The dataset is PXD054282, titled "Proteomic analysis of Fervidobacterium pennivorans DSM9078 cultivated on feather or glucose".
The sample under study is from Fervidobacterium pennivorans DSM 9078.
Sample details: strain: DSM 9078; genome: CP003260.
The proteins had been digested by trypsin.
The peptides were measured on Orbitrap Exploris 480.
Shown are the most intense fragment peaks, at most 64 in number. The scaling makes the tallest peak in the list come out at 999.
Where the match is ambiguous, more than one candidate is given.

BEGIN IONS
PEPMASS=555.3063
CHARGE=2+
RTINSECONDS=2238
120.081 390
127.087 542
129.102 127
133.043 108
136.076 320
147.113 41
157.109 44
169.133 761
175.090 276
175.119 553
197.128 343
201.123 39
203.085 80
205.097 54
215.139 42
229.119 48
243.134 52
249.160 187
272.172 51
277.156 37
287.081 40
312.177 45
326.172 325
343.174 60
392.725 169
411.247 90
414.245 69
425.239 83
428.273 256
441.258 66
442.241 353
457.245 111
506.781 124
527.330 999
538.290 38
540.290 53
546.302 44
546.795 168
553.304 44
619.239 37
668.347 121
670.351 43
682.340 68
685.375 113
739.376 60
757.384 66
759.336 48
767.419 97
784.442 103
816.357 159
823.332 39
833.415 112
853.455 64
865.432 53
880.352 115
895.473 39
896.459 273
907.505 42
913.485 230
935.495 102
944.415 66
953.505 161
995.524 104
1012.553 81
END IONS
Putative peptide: PVEVQEPRR 99%
PTMs: none; Formula: C47H80N16O15; Precursor error: -0.8 ppm; Intensity explained: 48%; Bond coverage: 6 of 8; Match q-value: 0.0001; Source protein: Small ribosomal subunit protein uS7 (rpsG, H9UDA1); Position in protein: 87-95; Protein's organism: Fervidobacterium pennivorans
Fragment annotation:
175.119  y1+
428.273  y3+
685.375  y5+
784.442  y6+
392.725  y6++
913.485  y7+
457.245  y7++
1012.553  y8+
506.781  y8++
197.128  b2+
326.172  b3+
425.239  b4+
682.340  b6+
935.495  b8+
157.109  y1-H2O+
411.247  y3-NH3+
540.290  y4-NH3+
668.347  y5-NH3+
767.419  y6-NH3+
895.473  y7-H2O+
896.459  y7-NH3+
995.524  y8-NH3+
169.133  a2+
907.505  a8+
546.302  precursor-H2O++
546.795  precursor-NH3++
201.123  VE-CO internal
229.119  VE internal